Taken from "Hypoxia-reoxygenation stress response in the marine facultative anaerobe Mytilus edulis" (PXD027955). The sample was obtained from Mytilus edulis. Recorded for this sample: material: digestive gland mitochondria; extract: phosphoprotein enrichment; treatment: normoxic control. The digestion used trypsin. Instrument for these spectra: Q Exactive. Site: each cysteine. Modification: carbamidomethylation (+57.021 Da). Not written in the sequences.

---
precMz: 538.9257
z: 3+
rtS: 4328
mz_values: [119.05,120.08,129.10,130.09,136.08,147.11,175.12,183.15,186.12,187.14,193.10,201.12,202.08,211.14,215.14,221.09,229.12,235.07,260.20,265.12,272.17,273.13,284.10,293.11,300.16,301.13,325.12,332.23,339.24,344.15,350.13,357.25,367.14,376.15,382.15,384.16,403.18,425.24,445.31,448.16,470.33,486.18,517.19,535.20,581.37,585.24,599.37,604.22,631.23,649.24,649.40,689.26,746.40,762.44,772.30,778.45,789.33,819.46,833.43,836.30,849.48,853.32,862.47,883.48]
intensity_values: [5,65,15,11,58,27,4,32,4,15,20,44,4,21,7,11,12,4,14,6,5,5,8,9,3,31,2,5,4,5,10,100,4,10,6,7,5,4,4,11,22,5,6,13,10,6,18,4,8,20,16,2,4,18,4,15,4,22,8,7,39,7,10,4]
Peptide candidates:
* YHM(+15.99)SNFGYEIPIK - confident
Mods: oxidation on M3
Chemical formula: C75H107N17O21S
Calculated monoisotopic mass: 1613.7548 Da
Mass error: +0.3 ppm
Matched intensity: 71%
Bond coverage: 11 of 12
Precursor neutral mass: 1613.755 Da
Ion assignments: 120.08 immonium F, 129.10 y1-H2O, 130.09 y1-NH3, 136.08 immonium Y, 147.11 y1, 183.15 int. IP-CO, 193.10 int. GY-CO, 202.08 int. SN, 211.14 int. IP, 221.09 int. GY, 235.07 int. M(+15.99)S, 260.20 y2, 265.12 int. YE-CO, 273.13 a2, 293.11 int. YE, 301.13 b2, 325.12 b5++, 339.24 y3-H2O, 350.13 int. GYE, 357.25 y3, 384.16 b3-CH4SO, 448.16 b3, 470.33 y4, 517.19 b4-H2O, 535.20 b4, 581.37 y5-H2O, 585.24 b5-CH4SO, 599.37 y5, 631.23 b5-H2O, 649.24 b5, 762.44 y6, 789.33 b7-CH4SO, 819.46 y7, 836.30 b7-NH3, 853.32 b7
Probably co-isolated: DIAEGFLGKK, charge 2, m/z 539.30; its peaks: 229.12 b2, 300.16 b3, 332.23 y3, 445.31 y4, 649.40 y6, 778.45 y7, 849.48 y8